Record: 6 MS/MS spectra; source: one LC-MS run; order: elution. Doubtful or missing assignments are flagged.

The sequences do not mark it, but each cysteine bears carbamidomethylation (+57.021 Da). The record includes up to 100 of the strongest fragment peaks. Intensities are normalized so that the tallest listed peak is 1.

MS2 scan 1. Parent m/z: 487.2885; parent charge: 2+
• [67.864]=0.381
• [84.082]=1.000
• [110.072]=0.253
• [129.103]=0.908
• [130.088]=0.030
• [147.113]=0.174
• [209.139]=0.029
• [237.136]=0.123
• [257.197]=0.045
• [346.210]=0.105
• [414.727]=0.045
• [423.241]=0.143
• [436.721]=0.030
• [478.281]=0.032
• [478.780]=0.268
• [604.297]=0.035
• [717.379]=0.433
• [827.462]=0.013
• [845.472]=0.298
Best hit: KKLEEAGAK
Confidence in the match: confident
Not ruled out: nothing close
Intensity explained: 81% | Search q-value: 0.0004 | Neutral mass: 972.562 Da | Stretches of unproven order: A6-A8
Annotation: 84.082 = imm. K-NH3, 129.103 = y1-H2O+, 717.379 = y7+, 845.472 = y8+, 478.780 = prec-NH3++, 147.113 = y1+, 423.241 = y8++, 346.210 = y4+, 257.197 = b2+, 414.727 = y8-NH3++, 604.297 = y6+, 478.281 = prec-H2O++, 130.088 = y1-NH3+, 827.462 = b8+

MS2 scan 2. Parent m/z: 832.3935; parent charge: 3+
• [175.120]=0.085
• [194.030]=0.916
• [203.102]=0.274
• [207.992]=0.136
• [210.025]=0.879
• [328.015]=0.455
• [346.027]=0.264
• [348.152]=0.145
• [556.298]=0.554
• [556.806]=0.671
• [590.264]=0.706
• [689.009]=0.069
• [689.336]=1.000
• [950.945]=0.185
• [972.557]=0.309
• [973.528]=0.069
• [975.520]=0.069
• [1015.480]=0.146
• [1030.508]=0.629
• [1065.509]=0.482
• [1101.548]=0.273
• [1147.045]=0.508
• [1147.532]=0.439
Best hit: TTYTQQNRTDGQAGGNIVGGWDR
Confidence in the match: fairly confident
Not ruled out: nothing close
Intensity explained: 46% | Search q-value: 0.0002 | Neutral mass: 2494.159 Da | Stretches of unproven order: T4-Q5, Q6-Q12, G14-I17, G19-D22
Annotation: 689.336 = y6+, 590.264 = y5+, 1030.508 = y10+, 1147.045 = y21++, 1065.509 = y20++, 203.102 = b2+, 1101.548 = y11+, 950.945 = y18++, 348.152 = b3-H2O+, 175.120 = y1+

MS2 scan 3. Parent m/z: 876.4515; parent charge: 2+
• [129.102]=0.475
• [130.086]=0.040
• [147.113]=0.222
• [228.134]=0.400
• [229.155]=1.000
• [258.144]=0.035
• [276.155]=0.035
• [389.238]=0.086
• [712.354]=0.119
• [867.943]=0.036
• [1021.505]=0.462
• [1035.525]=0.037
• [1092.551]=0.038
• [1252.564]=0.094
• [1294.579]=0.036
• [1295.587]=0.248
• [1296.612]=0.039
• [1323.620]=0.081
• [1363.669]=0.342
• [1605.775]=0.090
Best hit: RIVFMASTEGGVDIEK
Confidence in the match: fairly confident
Not ruled out: nothing close
Intensity explained: 37% | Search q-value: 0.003 | Neutral mass: 1750.888 Da | Stretches of unproven order: R1-E9, G11-D13
Annotation: 129.102 = y1-H2O+, 1363.669 = b13+, 147.113 = y1+, 1605.775 = b15+, 389.238 = y3+, 130.086 = y1-NH3+, 1092.551 = b10+, 1035.525 = b9+, 867.943 = prec-NH3++, 276.155 = y2+, 258.144 = y2-H2O+

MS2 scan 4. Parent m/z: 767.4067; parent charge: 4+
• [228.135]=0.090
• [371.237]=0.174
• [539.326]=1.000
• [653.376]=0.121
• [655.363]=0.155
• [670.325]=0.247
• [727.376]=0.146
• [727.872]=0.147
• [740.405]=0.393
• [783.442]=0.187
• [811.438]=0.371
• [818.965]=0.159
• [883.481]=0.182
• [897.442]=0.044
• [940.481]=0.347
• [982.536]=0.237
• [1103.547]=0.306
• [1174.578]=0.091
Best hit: IEKPVKVVDNTLQTAQQAYEASNPAPVR
Confidence in the match: fairly confident
Not ruled out: nothing close
Intensity explained: 81% | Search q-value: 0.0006 | Neutral mass: 3065.598 Da | Stretches of unproven order: I1-T14, P24-A25, P26-R28
Annotation: 539.326 = y5+, 740.405 = y7+, 811.438 = y8+, 940.481 = y9+, 1103.547 = y10+, 982.536 = b18++, 783.442 = b14++, 371.237 = y3+, 818.965 = b15++, 655.363 = b18+++, 653.376 = y6+, 1174.578 = y11+

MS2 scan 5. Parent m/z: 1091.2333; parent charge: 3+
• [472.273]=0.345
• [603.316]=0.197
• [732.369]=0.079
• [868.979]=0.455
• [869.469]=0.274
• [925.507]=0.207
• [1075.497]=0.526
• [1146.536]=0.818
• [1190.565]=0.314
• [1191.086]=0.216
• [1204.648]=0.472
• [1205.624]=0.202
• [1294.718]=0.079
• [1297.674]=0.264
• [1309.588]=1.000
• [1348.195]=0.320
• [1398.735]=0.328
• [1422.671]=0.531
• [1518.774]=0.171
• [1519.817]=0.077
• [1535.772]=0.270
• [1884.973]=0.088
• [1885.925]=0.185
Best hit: LTGGFTTGEPVRPGGPLVILYADDLEATQQR
Confidence in the match: fairly confident
Not ruled out: nothing close
Intensity explained: 80% | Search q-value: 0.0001 | Neutral mass: 3270.678 Da | Stretches of unproven order: L1-F5, G8-E9, P10-V18, D23-L25, A27-R31
Annotation: 1309.588 = y11+, 1146.536 = y10+, 1422.671 = y12+, 1075.497 = y9+, 1204.648 = y22++, 868.979 = b18++, 1398.735 = y26++, 1348.195 = y25++, 1535.772 = y13+, 1297.674 = y24++, 925.507 = b19++, 1205.624 = b24-NH3++, 603.316 = y5+, 1518.774 = y13-NH3+, 1884.973 = y17-NH3+, 732.369 = y6+

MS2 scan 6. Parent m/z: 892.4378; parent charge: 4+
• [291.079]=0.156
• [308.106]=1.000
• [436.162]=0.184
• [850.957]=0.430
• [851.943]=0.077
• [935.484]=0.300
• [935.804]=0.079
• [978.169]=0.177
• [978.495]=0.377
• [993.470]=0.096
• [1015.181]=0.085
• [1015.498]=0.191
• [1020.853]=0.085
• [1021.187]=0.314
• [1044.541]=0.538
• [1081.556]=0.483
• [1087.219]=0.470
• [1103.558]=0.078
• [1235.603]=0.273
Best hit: FCQAQEGNEAVKEFVEPLAAINKEWGELTMK
Confidence in the match: doubtful
Not ruled out: FCQAQEGNEAVKEFVEPLAALNKEWGELTMK (doubtful)
The sequence fits with Ile and with Leu.
Neutral mass: 3565.722 Da
Annotation (best match): 308.106 = b2+, 1044.541 = y28+++, 1087.219 = y29+++, 850.957 = y15++, 978.495 = y26+++ M+1, 1235.603 = y10+, 436.162 = b3+, 978.169 = y26+++, 993.470 = y8+, 1020.853 = y27+++, 1103.558 = y9-H2O+

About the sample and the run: The sample is from Pseudomonas putida KT2440. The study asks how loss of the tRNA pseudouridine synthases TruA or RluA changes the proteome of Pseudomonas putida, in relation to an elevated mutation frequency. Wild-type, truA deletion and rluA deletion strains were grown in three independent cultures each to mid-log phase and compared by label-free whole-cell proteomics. Conditions of this sample: strain: PaW85 (KT2440 isogenic); material: whole cells; genotype: rluA deletion; medium: M9 glucose + casamino acids; time: mid-log phase. Proteins were digested with trypsin. Source instrument: LTQ Orbitrap XL.